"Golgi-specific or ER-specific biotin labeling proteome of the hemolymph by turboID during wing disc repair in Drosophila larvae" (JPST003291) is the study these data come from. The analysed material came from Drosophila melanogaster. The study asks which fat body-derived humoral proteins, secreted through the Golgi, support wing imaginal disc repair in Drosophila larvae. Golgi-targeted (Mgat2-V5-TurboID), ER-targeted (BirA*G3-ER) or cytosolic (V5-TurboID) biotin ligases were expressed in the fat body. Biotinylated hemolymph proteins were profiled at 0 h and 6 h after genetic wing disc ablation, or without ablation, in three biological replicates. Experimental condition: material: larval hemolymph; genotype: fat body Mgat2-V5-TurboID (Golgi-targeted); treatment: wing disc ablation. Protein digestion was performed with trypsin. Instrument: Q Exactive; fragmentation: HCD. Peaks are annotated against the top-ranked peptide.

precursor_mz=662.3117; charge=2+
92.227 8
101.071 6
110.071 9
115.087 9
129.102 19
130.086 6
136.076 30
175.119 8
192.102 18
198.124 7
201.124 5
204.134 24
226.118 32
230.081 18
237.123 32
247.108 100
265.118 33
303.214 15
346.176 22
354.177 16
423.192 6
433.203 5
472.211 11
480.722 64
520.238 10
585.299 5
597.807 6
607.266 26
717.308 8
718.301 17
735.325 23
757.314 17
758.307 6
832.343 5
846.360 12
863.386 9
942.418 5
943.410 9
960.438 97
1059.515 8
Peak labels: 204.134 -> y2+ +GK, 433.203 -> y4+ +ND, 520.238 -> y5+ +S, 607.266 -> y6+ +S, 735.325 -> y7+ +Q, 863.386 -> y8+ +Q, 960.438 -> y9+ +P, 480.722 -> y9++, 1059.515 -> y10+ +V, 265.118 -> b2+ +YT, 129.102 -> y1-H2O+, 130.086 -> y1-NH3+, 717.308 -> y7-H2O+, 718.301 -> y7-NH3+, 846.360 -> y8-NH3+, 423.192 -> y8-H2O++, 942.418 -> y9-H2O+, 943.410 -> y9-NH3+, 472.211 -> y9-NH3++, 247.108 -> b2-H2O+, 346.176 -> b3-H2O+, 237.123 -> a2+, 198.124 -> internal-PQ-CO, 201.124 -> internal-TV, 226.118 -> internal-PQ, 354.177 -> internal-PQQ, 101.071 -> immonium Q, 136.076 -> immonium Y
Interpretation: YTVPQQSSNDGK (almost certain, 99%)
Mods: none
Theoretical neutral mass: 1322.6103 Da
Mass error: -1.1 ppm
Explained intensity: 84%
Bond coverage: 8 of 11
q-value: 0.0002
Protein: Cuticular protein 49Ac, isoform C (Cpr49Ac, Q7JR69)
Residues: 31-42
Organism: Drosophila melanogaster
Observed mass: 1322.609 Da